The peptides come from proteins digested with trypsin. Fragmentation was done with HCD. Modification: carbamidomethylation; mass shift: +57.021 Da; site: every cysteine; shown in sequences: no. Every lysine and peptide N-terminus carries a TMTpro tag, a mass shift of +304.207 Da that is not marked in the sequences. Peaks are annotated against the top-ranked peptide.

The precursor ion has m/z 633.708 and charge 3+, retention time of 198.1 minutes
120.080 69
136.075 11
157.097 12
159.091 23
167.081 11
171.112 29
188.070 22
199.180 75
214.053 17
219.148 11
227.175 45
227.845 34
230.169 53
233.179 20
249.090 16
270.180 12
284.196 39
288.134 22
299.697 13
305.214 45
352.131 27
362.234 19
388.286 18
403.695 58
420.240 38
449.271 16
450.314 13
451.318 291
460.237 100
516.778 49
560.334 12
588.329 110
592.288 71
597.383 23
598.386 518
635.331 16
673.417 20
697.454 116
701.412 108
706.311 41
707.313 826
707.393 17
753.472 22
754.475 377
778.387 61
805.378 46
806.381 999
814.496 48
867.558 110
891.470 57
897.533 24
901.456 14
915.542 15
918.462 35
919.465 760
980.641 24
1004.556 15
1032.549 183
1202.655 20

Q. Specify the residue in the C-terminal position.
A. That is lysine (K).

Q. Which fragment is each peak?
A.
y1: 451.318
y2: 598.386
y2^2: 299.697
y3: 697.454
y4: 754.475
y5: 867.558
y6: 980.641
b1: 420.240
b3: 592.288
b4: 707.313
b5: 806.381
b6: 919.465
b7: 1032.549
b9: 1202.655
b6-H2O: 901.456
a2: 449.271
a5: 778.387
a6: 891.470
a7: 1004.556
internal GV: 157.097
internal IG: 171.112
internal II-CO: 199.180
internal II: 227.175
internal IGV: 270.180
internal IIG: 284.196
Imm-F: 120.080
cleaved tag: 305.214

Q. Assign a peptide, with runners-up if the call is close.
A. DGDDVIIIGVFK, high

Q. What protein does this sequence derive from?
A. Protein disulfide-isomerase A4 (PDIA4, P13667), residues 302 to 313.

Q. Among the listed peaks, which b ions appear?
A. b1, b3, b4, b5, b6, b7 and b9.

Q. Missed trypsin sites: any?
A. Missed sites: 0.

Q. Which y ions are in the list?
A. y1, y2, y3, y4, y5 and y6.